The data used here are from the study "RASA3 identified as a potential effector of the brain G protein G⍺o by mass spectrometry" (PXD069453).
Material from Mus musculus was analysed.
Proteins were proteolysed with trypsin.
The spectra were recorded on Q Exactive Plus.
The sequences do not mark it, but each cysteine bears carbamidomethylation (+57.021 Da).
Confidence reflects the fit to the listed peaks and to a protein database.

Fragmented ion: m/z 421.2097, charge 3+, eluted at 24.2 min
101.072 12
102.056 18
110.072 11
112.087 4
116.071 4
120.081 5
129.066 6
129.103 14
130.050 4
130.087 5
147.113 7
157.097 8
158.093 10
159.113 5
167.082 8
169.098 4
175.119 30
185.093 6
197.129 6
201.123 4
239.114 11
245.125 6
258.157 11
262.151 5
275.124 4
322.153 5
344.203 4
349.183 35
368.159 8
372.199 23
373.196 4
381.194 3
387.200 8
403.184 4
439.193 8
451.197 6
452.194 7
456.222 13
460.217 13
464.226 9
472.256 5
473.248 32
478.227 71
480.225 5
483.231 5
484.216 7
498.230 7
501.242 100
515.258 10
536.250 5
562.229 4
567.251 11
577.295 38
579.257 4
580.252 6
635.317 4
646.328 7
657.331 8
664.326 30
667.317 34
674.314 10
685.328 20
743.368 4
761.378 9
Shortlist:
- RASGEPSVESSR - very high
PTMs: none; Intensity explained: 68%; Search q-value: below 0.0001; From protein: Dihydropyrimidinase-related protein 2 (Dpysl2, A0AAQ4VMY7); Organism: Mus musculus
Explained peaks: 102.056 imm. E, 112.087 imm. R-17, 157.097 internal PS-28, 158.093 b3^2, 167.082 internal PS-18, 175.119 y1, 185.093 internal PS, 245.125 y2-17, 262.151 y2, 344.203 a4, 349.183 y3, 372.199 b4, 381.194 y7^2, 403.184 internal SVES, 460.217 y4-18, 473.248 a5, 478.227 y4, 483.231 b5-18, 484.216 b5-17, 501.242 b5, 577.295 y5, 657.331 a7, 664.326 y6, 667.317 b7-18, 685.328 b7, 743.368 y7-18, 761.378 y7
Probable co-eluting peptide: THEAQIQEM(+15.99)R (3+, m/z 420.20): 239.114 b2, 322.153 y2, 368.159 b3, 439.193 b4, 451.197 y3, 567.251 b5, 579.257 y4